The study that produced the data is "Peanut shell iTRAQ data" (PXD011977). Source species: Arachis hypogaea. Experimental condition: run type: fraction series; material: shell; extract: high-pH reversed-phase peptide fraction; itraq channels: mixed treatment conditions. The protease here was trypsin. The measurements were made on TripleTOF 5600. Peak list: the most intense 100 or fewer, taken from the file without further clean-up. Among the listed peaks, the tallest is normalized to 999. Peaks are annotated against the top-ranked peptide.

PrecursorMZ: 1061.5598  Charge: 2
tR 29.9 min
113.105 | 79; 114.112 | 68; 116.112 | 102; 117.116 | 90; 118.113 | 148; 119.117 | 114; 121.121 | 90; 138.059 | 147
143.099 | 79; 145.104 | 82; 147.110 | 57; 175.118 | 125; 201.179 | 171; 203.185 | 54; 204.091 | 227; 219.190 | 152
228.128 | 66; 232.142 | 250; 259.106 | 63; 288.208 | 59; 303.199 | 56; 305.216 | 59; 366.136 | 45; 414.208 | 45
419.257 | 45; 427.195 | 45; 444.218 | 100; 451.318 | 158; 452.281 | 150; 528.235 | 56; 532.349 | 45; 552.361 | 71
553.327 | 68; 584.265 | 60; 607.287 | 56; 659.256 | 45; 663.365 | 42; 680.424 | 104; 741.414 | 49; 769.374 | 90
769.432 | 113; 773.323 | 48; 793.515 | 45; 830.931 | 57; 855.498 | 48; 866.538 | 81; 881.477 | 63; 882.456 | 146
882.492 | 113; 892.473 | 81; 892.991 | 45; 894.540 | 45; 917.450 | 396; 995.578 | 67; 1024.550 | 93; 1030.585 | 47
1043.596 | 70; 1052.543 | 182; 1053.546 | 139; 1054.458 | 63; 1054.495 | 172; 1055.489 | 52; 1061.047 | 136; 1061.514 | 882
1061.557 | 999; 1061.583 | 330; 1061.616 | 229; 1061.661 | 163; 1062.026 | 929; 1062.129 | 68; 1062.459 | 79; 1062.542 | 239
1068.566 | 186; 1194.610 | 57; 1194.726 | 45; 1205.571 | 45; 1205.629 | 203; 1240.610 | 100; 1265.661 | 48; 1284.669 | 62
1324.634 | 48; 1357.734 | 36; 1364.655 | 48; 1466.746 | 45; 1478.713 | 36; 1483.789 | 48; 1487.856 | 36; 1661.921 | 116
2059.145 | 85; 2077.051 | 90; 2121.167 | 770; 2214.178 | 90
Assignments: 175.118 = y1 | 232.142 = y2 | 444.218 = y4 | 607.287 = y5 | 917.450 = y8 | 1054.495 = y9 | 1240.610 = y10 | 452.281 = b1 | 553.327 = b2 | 882.492 = b5 | 1068.566 = b6 | 1205.629 = b7 | 427.195 = y4-NH3 | 1284.669 = b8-H2O | 830.931 = b11-H2O++ | 1052.543 = precursor-H2O++ | 305.216 = intact tag | 113.105 = reporter ion | 114.112 = reporter ion | 116.112 = reporter ion | 117.116 = reporter ion | 118.113 = reporter ion | 119.117 = reporter ion | 121.121 = reporter ion | 1055.489 = y9 13C
Candidate: (itraq8)-FTSEIWHPNVYPDGR (confidence 0.99)
PTMs: an iTRAQ 8-plex tag on the N-terminus
Elemental formula: C91[13C]7H140N25[15N]O27
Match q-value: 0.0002
Measured neutral mass: 2121.105 Da